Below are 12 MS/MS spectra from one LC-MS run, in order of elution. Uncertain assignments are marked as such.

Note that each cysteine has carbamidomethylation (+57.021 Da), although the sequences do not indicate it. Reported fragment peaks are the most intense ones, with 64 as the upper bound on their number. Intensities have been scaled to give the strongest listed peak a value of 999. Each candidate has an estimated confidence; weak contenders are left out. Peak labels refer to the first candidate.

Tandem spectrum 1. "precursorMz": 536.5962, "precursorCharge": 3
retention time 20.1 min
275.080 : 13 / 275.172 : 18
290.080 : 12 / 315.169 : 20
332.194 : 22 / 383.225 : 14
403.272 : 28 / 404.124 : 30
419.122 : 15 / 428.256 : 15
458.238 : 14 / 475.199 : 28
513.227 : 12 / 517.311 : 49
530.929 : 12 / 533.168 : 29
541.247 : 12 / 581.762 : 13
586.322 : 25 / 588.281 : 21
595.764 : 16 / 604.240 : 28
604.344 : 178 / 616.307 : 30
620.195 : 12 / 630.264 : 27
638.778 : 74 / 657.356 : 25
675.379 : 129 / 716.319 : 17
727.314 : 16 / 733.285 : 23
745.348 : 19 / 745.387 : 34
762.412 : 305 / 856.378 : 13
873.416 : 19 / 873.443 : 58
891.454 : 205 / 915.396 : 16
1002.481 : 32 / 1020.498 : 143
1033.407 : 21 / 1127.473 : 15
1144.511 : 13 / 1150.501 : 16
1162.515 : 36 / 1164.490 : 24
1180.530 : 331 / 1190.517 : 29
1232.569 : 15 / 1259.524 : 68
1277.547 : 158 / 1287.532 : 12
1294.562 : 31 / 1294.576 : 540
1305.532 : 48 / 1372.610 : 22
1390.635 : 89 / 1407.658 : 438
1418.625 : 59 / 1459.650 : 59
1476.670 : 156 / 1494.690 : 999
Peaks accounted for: 275.17 = y_2 +QK, 403.27 = y_3 +K, 517.31 = y_4 +N, 604.34 = y_5 +S, 675.38 = y_6 +A, 762.41 = y_7 +S, 891.45 = y_8 +E, 1020.50 = y_9 +E, 1180.53 = y_10 +C, 1294.56 = y_11 +N, 1407.66 = y_12 +L, 1494.69 = y_13 +S, 428.26 = b_4, 588.28 = b_5 +C, 745.39 = y_7-NH3, 873.44 = y_8-H2O, 1002.48 = y_9-H2O, 1162.52 = y_10-H2O, 581.76 = y_10-H2O(2+), 1277.55 = y_11-NH3, 638.78 = y_11-H2O(2+), 1390.64 = y_12-NH3, 1476.67 = y_13-H2O, 915.40 = b_8-H2O, 275.08 = int NC, 290.08 = int CE, 315.17 = int SLN, 404.12 = int NCE, 419.12 = int CEE, 458.24 = int SNKQ, 475.20 = int SLNC, 533.17 = int NCEE
Peptide candidates:
- ISLNCEESASNKQK (99%)

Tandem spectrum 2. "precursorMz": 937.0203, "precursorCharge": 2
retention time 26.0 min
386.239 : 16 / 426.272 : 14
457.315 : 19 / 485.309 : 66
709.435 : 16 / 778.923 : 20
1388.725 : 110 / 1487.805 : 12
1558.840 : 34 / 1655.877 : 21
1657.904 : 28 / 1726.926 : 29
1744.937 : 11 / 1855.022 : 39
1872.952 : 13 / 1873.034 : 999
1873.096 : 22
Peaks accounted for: 709.44 = y_6, 1388.73 = y_13, 1487.81 = y_14 +V, 1558.84 = y_15 +A, 1657.90 = y_16 +V, 386.24 = b_4, 485.31 = b_5 +V, 1655.88 = b_16, 1726.93 = b_17 +A, 457.32 = a_5, 1873.03 = p, 426.27 = int LIQA
Peptide candidates:
- SKVAVPSTAHADHLIQAK (90%)

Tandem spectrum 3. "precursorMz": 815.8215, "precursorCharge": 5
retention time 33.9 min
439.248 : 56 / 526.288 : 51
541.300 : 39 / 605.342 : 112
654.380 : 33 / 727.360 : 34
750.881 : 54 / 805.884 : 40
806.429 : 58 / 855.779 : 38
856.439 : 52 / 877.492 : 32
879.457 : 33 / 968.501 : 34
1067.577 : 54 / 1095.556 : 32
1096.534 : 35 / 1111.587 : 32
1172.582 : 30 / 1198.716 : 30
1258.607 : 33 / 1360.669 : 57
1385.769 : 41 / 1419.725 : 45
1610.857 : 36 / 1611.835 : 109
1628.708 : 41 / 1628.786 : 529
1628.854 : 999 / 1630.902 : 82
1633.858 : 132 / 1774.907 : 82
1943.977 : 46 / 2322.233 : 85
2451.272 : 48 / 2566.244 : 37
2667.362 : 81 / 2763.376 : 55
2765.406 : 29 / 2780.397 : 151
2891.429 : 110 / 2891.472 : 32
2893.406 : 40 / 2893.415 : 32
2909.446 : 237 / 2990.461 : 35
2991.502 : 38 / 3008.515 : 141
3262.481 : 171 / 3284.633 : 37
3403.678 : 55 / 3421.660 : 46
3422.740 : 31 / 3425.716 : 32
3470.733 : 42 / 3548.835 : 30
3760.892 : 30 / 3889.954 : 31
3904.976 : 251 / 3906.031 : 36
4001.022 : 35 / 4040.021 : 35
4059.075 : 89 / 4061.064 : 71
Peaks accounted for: 605.34 = y_5, 877.49 = y_8 +SGK, 439.25 = y_8(2+), 2322.23 = y_21, 2451.27 = y_22 +E, 855.78 = y_23(3+) +N, 2780.40 = y_25 +NT, 2909.45 = y_26 +E, 3008.52 = y_27 +V, 3548.84 = y_32, 1774.91 = y_32(2+), 3904.98 = y_35 +ENI, 968.50 = b_9, 1067.58 = b_10 +V, 3470.73 = b_32, 2763.38 = y_25-NH3, 2891.43 = y_26-H2O, 2991.50 = y_27-NH3, 3403.68 = y_31-NH3, 1943.98 = y_35-H2O(2+)
Peptide candidates:
- AVENIKPESVVENTNETGKIYRVPGDQTESGKPYIGR (90%)

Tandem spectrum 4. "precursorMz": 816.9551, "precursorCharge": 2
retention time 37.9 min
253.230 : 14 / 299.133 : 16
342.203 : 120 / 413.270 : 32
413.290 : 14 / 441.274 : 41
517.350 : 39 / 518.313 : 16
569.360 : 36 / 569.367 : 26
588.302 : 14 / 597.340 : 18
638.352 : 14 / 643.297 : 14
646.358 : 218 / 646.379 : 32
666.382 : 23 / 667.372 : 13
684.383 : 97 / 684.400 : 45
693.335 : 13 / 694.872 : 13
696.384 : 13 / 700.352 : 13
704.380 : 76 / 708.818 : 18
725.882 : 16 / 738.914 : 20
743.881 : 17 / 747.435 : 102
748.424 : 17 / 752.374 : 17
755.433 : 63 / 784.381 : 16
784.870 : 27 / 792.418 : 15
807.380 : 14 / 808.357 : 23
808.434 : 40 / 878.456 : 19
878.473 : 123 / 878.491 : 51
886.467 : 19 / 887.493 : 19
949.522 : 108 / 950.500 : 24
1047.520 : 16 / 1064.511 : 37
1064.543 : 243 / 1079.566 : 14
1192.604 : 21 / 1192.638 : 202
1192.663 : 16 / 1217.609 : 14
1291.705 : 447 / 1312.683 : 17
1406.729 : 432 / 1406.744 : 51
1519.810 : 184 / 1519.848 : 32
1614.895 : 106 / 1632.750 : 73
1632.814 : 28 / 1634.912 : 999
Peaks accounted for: 517.35 = y_4, 646.38 = y_5 +E, 747.44 = y_6 +T, 878.47 = y_7 +M, 949.52 = y_8 +A, 1064.54 = y_9 +D, 1192.64 = y_10 +K, 1291.71 = y_11 +V, 646.36 = y_11(2+), 1406.73 = y_12 +D, 1519.81 = y_13 +L, 342.20 = b_3 +ILD, 441.27 = b_4 +V, 569.37 = b_5 +K, 684.40 = b_6 +D, 755.43 = b_7 +A, 886.47 = b_8 +M, 1217.61 = b_11 +TET, 1047.52 = y_9-NH3, 588.30 = y_10-NH3(2+), 694.87 = y_12-H2O(2+), 666.38 = b_6-H2O, 667.37 = b_6-NH3, 1312.68 = b_12-H2O, 808.43 = p-NH3(2+)
Peptide candidates:
- ILDVKDAMTETLKR (99%)

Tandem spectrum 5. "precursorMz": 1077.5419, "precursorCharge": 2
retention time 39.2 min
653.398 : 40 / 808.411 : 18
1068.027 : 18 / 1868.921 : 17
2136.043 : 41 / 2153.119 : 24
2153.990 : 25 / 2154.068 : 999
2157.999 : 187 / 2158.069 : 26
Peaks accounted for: 653.40 = y_6, 1868.92 = y_18, 808.41 = b_7, 2154.07 = p
Peptide candidates:
- VWASHNLGADTSFDPNVPVK (60%)

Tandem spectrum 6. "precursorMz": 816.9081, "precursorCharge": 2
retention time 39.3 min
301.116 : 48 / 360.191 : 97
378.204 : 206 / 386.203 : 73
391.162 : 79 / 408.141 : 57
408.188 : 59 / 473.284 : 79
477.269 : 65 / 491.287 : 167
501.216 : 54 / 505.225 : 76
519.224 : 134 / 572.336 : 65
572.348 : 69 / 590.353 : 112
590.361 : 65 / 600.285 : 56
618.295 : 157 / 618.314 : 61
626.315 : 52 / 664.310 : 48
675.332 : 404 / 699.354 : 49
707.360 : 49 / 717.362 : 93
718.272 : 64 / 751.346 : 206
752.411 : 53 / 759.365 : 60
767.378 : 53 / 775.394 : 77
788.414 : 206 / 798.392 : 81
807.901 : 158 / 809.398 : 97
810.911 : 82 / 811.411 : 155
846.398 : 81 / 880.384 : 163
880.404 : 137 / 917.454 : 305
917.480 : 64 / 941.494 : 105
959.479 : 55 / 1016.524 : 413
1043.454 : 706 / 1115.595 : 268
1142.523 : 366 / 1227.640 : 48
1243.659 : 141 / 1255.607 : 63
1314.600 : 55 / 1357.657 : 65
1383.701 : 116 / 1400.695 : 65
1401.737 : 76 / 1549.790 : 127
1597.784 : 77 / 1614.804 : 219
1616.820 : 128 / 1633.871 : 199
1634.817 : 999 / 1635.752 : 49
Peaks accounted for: 664.31 = y_6, 751.35 = y_7 +S, 880.38 = y_8 +E, 1043.45 = y_9 +Y, 1142.52 = y_10 +V, 1255.61 = y_11 +L, 378.20 = b_3 +LYT, 491.29 = b_4 +L, 590.35 = b_5 +V, 1314.60 = b_11, 360.19 = b_3-H2O, 572.35 = b_5-H2O, 807.90 = p-H2O(2+), 477.27 = int YTLV
Peptide candidates:
- LYTLVYESEESATK (99%)
Another precursor seems to contribute: MTSAQVVELGLNDEK [z=2] - 391.16 = b_4, 505.23 = y_4, 519.22 = b_5, 618.30 = b_6, 675.33 = y_6, 717.36 = b_7, 788.41 = y_7, 846.40 = b_8, 917.45 = y_8, 1016.52 = y_9, 1115.60 = y_10, 1243.66 = y_11

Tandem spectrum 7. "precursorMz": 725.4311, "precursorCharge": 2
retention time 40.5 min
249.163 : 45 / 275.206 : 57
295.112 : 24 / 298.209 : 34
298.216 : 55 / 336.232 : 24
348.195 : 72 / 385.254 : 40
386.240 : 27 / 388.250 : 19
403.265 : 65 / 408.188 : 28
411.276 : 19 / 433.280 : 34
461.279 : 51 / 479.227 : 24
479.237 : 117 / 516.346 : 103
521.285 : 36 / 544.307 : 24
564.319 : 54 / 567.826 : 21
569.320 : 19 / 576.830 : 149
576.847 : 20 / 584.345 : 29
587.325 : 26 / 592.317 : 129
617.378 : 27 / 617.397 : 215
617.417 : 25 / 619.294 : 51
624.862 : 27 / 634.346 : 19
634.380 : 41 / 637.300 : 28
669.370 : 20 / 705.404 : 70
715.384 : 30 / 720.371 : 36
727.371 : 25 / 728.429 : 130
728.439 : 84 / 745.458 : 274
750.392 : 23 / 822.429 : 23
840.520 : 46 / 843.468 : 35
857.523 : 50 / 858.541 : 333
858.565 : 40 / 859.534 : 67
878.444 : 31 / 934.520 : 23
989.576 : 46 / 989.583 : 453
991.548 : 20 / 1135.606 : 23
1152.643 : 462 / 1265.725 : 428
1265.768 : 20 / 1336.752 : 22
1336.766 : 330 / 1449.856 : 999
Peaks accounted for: 275.21 = y_2 +KK, 403.27 = y_3 +Q, 516.35 = y_4 +I, 617.40 = y_5 +T, 745.46 = y_6 +Q, 858.54 = y_7 +I, 989.58 = y_8 +M, 1152.64 = y_9 +Y, 576.83 = y_9(2+), 1265.73 = y_10 +I, 1336.77 = y_11 +A, 298.22 = b_3 +IAI, 461.28 = b_4 +Y, 592.32 = b_5 +M, 705.40 = b_6 +I, 934.52 = b_8 +QT, 385.25 = y_3-H2O, 386.24 = y_3-NH3, 728.43 = y_6-NH3, 840.52 = y_7-H2O, 1135.61 = y_9-NH3, 567.83 = y_9-H2O(2+), 624.86 = y_10-NH3(2+), 433.28 = a_4, 564.32 = a_5, 1449.86 = p, 295.11 = int YM
Peptide candidates:
- IAIYMIQTIQKK (99%)

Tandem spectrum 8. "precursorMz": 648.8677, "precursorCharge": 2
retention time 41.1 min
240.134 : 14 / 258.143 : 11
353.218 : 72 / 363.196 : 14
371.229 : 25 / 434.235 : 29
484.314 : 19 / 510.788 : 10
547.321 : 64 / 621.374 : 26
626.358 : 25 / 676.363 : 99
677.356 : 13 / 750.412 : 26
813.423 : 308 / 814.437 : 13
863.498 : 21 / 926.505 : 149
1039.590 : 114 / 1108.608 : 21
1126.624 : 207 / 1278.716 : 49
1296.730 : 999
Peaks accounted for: 813.42 = y_7, 926.51 = y_8 +I, 1126.62 = y_10 +LS, 371.23 = b_4, 484.31 = b_5 +I, 258.14 = y_3-NH3, 1108.61 = y_10-H2O, 353.22 = b_4-H2O, 1296.73 = p
Peptide candidates:
- IGLSIYDFLAGK (60%)
- IGSLIYDFLAGK (30%)

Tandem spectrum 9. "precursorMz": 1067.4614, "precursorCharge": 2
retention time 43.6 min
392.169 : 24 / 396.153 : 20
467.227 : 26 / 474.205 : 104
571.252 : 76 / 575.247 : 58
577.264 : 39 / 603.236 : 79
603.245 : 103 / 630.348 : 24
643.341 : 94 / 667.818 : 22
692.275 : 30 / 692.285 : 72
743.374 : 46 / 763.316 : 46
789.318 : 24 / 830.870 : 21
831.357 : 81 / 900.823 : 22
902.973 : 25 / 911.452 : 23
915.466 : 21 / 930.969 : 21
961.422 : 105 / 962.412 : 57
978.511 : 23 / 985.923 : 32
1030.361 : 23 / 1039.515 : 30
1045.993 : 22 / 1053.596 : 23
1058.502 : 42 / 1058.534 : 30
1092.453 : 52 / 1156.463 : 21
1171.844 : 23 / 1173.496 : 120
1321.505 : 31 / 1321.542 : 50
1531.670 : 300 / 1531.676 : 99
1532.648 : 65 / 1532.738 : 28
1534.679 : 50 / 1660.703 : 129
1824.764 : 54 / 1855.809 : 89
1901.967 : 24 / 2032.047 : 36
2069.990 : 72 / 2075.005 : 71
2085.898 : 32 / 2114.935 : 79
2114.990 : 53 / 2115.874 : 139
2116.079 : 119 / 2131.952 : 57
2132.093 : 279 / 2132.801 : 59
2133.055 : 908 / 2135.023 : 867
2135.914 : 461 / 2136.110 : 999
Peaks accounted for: 392.17 = y_3 +GCR, 692.28 = y_6 +DAN, 763.32 = y_7 +A, 961.42 = y_9 +PT, 1092.45 = y_10 +M, 1321.54 = y_12 +DN, 1531.67 = y_14 +PL, 1660.70 = y_15 +E, 830.87 = y_15(2+), 985.92 = y_17(2+) +FY, 474.21 = b_3 +YFY, 603.25 = b_4 +E, 1173.50 = b_9, 1156.46 = b_9-NH3, 575.25 = a_4
Peptide candidates:
- YFYEPLDNMPTADANGCR (99%)

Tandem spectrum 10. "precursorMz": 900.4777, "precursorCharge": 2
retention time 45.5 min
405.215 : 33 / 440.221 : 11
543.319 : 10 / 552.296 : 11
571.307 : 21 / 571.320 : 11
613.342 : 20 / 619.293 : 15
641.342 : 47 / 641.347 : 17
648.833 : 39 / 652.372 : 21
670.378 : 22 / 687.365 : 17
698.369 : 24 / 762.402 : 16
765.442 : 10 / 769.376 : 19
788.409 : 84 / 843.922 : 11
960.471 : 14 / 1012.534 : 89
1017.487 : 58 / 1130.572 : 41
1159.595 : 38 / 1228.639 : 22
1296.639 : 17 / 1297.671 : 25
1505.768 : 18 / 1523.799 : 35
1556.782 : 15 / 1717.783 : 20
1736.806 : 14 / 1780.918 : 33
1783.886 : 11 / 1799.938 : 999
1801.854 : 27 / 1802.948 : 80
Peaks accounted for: 619.29 = y_5, 960.47 = y_9, 1017.49 = y_10 +G, 1130.57 = y_11 +L, 571.31 = b_5, 670.38 = b_6 +V, 652.37 = b_6-H2O, 1799.94 = p
Peptide candidates:
- ELSQLVLGGNGIDEVEK (90%)

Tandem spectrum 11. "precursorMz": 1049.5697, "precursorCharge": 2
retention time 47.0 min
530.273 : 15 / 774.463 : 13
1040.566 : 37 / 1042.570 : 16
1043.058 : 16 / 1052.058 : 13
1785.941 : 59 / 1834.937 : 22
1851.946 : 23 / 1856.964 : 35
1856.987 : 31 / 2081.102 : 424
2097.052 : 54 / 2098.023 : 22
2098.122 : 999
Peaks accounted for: 1785.94 = y_16, 1856.96 = y_17 +A, 530.27 = b_5-NH3, 1834.94 = b_17-H2O, 1040.57 = p-H2O(2+), 2098.12 = p
Peptide candidates:
- QIAPHVTSFIETDVTNVVK (60%)

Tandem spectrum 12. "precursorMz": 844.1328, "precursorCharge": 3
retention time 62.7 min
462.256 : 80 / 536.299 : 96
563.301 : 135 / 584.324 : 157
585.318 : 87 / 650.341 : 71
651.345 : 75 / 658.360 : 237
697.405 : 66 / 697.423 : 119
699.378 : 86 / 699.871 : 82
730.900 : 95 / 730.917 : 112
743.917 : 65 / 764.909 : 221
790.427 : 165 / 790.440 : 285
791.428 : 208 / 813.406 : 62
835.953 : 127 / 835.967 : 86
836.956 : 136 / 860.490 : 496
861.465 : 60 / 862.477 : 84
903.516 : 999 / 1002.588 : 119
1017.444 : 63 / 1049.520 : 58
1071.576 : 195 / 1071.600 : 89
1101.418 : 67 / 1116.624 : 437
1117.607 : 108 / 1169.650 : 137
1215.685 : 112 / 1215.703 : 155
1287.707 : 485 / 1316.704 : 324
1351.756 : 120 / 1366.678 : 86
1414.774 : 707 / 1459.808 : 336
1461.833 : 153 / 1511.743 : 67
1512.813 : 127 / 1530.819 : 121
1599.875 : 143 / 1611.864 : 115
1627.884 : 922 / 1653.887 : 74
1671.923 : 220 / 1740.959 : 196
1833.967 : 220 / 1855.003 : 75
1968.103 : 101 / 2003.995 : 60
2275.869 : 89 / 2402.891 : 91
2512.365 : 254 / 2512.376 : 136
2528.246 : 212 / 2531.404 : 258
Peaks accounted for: 462.26 = y_4, 563.30 = y_5 +T, 790.43 = y_7 +NI, 903.52 = y_8 +I, 1002.59 = y_9 +V, 1116.62 = y_10 +N, 1215.70 = y_11 +V, 1459.81 = y_13 +PF, 835.95 = y_15(2+) +PN, 1833.97 = y_16 +Y, 697.42 = b_6, 860.49 = b_7 +Y, 1071.58 = b_9 +PN, 536.30 = b_9(2+), 658.36 = b_11(2+) +PF, 1414.77 = b_12 +V, 764.91 = b_13(2+) +N, 1627.88 = b_14 +V, 1740.96 = b_15 +I, 1855.00 = b_16 +N, 1968.10 = b_17 +I, 1653.89 = y_15-NH3, 699.38 = b_12-NH3(2+), 862.48 = b_15-NH3(2+)
Peptide candidates:
- KEVINLYPNPFVNVINITDISK (99%)

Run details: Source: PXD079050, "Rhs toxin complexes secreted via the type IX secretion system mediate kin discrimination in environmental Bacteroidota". Organism: Chryseobacterium nematophagum. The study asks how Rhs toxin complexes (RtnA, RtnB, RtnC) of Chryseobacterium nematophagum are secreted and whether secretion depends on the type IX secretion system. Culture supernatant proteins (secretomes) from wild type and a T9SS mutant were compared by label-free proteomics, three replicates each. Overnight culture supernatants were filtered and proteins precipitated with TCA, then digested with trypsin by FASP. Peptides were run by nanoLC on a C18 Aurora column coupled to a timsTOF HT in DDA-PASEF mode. Recorded for this sample: material: culture supernatant (secreted proteins); genotype: wild type; time: overnight culture; extract: TCA precipitation. For digestion, trypsin was used. MS used: timsTOF HT.